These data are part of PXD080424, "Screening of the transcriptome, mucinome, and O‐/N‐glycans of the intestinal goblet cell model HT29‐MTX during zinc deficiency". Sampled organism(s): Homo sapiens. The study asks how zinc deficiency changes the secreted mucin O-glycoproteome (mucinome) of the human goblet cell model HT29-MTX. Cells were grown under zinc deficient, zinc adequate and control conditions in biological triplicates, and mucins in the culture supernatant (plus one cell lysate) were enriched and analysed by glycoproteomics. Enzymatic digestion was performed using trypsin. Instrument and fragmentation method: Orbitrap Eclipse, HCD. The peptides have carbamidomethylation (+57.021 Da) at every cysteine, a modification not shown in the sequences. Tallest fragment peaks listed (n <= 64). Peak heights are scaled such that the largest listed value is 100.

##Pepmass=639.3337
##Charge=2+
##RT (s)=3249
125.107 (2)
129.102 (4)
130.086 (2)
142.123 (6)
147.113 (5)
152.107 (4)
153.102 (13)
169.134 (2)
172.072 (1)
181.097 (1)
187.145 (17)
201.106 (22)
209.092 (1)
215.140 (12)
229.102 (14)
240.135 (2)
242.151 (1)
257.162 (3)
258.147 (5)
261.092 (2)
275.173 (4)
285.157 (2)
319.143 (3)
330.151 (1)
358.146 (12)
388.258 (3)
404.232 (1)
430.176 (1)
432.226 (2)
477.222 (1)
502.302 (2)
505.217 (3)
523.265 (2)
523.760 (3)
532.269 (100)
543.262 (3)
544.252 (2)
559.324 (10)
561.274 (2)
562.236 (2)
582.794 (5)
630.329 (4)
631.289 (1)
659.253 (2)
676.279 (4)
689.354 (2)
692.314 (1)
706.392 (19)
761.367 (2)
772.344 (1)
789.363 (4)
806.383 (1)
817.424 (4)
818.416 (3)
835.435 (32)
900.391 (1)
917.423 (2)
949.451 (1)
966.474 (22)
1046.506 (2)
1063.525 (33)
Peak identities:
y1 147.113
y2 275.173
y3 388.258
y4 502.302
y5 559.324
y6 706.392
y7 835.435
y8 966.474
y9 1063.525
y9^2 532.269
y10^2 582.794
b2 215.140
y1-18 129.102
y1-17 130.086
y2-18 257.162
y2-17 258.147
y7-18 817.424
y7-17 818.416
y8-17 949.451
y9-17 1046.506
y9-18^2 523.265
y9-17^2 523.760
a2 187.145
parent-18^2 630.329
internal GN 172.072
internal PM-28 201.106
internal PM 229.102
internal LQ 242.151
internal ME 261.092
internal GNL 285.157
internal FGN 319.143
internal TPM 330.151
internal PME 358.146
internal FGNL 432.226
internal PMEF 505.217
internal PMEFG 562.236
internal PMEFGN 676.279
Ranking:
1. LTPMEFGNLQK	very high, 99%
PTMs: none
Molecular formula: C57H92N14O17S
Error: +3.4 ppm
Backbone bonds with an ion: 10 of 10
Source protein: Mucin-5AC (MUC5AC, P98088)
Position in protein: 230-240
Species: Homo sapiens
Neutral mass: 1276.653 Da